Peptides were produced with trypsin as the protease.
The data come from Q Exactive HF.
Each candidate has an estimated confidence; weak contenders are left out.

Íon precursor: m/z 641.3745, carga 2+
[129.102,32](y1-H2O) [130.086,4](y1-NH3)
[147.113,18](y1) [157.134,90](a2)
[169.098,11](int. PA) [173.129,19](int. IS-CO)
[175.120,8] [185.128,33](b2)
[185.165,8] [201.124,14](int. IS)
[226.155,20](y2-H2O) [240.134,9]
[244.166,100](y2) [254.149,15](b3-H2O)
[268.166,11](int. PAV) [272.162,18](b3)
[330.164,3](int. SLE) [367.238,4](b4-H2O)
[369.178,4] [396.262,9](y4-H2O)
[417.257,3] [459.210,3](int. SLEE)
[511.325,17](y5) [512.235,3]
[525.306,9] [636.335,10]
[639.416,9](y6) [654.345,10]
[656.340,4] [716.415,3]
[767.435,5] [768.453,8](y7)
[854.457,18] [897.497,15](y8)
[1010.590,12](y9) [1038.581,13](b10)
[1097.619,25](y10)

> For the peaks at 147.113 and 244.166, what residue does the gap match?
Gap 97.053: proline (P), residue mass 97.053.

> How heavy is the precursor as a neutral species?
Taking the proton mass 1.00728 off the m/z and then multiplying by 2 gives 1280.734 Da.

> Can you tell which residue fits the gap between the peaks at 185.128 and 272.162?
The two peaks differ by 87.034; this matches serine (S), residue mass 87.032.

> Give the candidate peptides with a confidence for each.
AISLEEKPAVPK - 99%

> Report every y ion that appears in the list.
y1, y2, y5, y6, y7, y8, y9 and y10.